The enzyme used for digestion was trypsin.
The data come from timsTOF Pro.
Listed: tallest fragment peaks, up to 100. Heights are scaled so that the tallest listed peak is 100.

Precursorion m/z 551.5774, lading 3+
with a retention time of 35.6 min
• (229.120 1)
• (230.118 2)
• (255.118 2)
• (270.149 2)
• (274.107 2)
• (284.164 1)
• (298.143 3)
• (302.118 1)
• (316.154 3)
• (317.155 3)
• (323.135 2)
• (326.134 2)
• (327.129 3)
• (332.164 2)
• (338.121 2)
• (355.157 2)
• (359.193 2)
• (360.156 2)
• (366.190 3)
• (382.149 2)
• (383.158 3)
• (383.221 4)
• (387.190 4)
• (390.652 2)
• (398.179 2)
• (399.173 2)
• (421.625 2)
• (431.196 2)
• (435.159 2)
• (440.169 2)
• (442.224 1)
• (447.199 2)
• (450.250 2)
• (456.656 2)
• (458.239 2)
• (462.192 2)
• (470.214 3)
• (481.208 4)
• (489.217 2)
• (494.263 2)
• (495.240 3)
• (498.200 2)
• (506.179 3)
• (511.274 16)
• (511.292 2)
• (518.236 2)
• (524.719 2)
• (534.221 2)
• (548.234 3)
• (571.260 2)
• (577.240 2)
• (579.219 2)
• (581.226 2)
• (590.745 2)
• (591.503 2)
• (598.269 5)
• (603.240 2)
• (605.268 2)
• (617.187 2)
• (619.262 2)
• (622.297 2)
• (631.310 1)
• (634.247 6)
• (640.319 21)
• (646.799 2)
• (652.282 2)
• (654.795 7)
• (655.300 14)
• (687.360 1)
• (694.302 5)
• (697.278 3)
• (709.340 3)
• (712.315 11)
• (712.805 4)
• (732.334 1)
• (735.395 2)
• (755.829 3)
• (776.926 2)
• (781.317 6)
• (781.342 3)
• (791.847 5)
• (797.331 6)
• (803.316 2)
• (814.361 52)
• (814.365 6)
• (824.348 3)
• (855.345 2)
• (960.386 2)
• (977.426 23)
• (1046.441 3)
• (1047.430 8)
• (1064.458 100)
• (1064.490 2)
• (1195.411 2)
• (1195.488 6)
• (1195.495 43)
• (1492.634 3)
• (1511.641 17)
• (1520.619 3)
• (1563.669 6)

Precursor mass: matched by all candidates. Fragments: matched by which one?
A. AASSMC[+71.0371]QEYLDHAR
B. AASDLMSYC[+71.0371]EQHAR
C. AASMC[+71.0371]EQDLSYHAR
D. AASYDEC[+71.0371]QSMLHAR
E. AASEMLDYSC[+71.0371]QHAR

Candidate B. Matched fragment ions of the b and y series: 4 for A, 12 for B, 7 for C, 4 for D and 5 for E.

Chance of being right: 0.99
Fragment matches: 229.120 -> internal DL; 230.118 -> b3; 327.129 -> b4-H2O; 332.164 -> internal LMS; 366.190 -> y3-NH3; 383.221 -> y3; 387.190 -> internal ASDL; 399.173 -> y6-NH3++; 489.217 -> y7++; 511.274 -> y4; 571.260 -> b6-H2O; 622.297 -> y5-H2O; 640.319 -> y5; 654.795 -> y10++; 712.315 -> y11++; 755.829 -> y12++; 797.331 -> y6-NH3; 814.361 -> y6; 960.386 -> y7-NH3; 977.426 -> y7; 1046.441 -> y8-H2O; 1047.430 -> y8-NH3; 1064.458 -> y8; 1195.495 -> y9; 1492.634 -> y12-H2O; 1563.669 -> y13-H2O